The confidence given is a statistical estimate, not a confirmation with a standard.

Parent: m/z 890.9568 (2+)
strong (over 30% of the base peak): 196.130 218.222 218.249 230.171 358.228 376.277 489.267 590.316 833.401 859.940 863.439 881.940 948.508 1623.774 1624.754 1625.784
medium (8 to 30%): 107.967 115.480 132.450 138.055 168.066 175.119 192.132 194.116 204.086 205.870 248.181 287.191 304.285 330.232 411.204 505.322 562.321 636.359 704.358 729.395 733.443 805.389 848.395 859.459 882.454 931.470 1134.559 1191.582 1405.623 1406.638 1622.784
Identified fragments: y1 +K(tmt) at 376.277, y2 +E at 505.322, y3 +M at 636.359, y6 +PSQ at 948.508, y8 +GE at 1134.559, y9 +G at 1191.582, b1 +(tmt)-G at 287.191, b2 +A at 358.228, b3 +M at 489.267, b4 +T at 590.316, b6 +GG at 704.358, b7 +E at 833.401, b12 at 1405.623, y6-NH3 at 931.470, y11-NH3 at 1406.638, a2 at 330.232, a4 at 562.321, prec-H2O^2 at 881.940, cleaved tag at 230.171
Call: (tmt)-GAMTGGEPSQMEK(tmt), probability 99%
Mods: a TMT 6/10/11-plex tag on the N-terminus and a TMT 6/10/11-plex tag on K13; Formula: C68[13C]8H127N17[15N]2O25S2; Share of listed intensity explained: 46%; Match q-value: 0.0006; Source protein: MAP7 domain-containing protein 2 (Map7d2, D4A4L4); Protein positions: 270-282

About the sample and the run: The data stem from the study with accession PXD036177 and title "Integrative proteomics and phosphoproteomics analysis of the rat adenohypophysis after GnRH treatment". Source organism: Rattus norvegicus. Experimental condition: material: adenohypophysis; multiplexed conditions: negative control and GnRH (gonadorelin) treated. Proteins were cut into peptides with trypsin. Which instrument and fragmentation? Q Exactive HF and HCD.